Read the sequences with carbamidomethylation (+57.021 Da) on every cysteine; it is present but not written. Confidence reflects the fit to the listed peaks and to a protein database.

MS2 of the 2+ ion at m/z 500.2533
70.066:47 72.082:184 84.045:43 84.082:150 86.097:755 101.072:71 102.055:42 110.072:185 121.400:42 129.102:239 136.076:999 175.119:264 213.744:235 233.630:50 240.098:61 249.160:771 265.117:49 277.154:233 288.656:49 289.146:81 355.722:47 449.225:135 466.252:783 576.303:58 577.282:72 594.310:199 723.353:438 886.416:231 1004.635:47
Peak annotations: 136.076 = Imm-Y, 466.252 = y4, 249.160 = a2, 86.097 = Imm-L/I, 723.353 = y6, 175.119 = y1, 277.154 = b2, 886.416 = y7, 594.310 = y5, 110.072 = Imm-H, 449.225 = y4-NH3, 289.146 = y5-NH3++, 577.282 = y5-NH3, 101.072 = Imm-Q, 233.630 = y4++, 70.066 = Imm-P, 84.045 = Imm-E-H2O, 102.055 = Imm-E
Interpretation: LYEQPGHR [firm]
Modified residues: none
Monoisotopic mass: 998.4934 Da
Intensity explained: 82%
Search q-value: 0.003
Protein match: C1q domain-containing protein (DPMN_143321, A0A9D4GDG1)
Position in protein: 225-232
Neutral mass: 998.492 Da

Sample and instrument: Sample: Dreissena polymorpha. The protease used was trypsin. Recorded on Q Exactive HF.